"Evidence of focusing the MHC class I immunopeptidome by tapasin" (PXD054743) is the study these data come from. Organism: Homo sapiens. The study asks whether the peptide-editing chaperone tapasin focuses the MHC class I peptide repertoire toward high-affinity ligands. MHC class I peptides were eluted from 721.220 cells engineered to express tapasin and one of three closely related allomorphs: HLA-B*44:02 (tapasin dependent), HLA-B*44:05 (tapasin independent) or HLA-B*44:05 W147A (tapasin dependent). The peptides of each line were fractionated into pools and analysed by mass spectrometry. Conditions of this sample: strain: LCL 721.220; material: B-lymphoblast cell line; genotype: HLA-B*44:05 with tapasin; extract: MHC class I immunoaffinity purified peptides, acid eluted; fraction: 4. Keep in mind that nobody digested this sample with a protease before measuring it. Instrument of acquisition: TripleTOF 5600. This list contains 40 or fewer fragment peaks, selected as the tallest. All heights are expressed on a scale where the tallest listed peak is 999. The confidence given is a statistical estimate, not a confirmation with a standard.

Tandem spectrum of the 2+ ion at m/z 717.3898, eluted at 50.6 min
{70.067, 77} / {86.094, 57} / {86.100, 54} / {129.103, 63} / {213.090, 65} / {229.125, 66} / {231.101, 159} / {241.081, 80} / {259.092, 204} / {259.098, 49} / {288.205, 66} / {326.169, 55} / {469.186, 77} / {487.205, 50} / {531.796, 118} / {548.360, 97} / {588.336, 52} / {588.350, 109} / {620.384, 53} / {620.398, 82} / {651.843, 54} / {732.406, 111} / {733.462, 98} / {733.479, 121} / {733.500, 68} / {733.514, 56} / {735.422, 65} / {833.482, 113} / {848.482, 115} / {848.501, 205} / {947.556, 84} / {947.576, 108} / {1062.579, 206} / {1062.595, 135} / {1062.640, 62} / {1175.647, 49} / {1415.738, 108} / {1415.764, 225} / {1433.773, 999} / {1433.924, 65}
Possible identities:
* EEIDVDGKFIRL	99%
Calculated mass: 1432.7562 Da | Explained intensity: 55% | Bond coverage: 8 of 11 | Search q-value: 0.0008 | From protein: Lamin-B1 (LMNB1, P20700) | Position in protein: 445-456 | Measured neutral mass: 1432.765 Da | Order not fixed by the main ion series: G7-K8, F9-I10
Marked peaks: 288.21 [y2+], 548.36 [y4+], 733.48 [y6+], 848.50 [y7+], 947.58 [y8+], 1062.60 [y9+], 531.80 [y9++], 588.34 [y10++], 259.09 [b2+], 487.21 [b4+], 651.84 [b11++], 241.08 [b2-H2O+], 469.19 [b4-H2O+], 231.10 [a2+], 1433.77 [p+], 86.09 [Imm-L/I]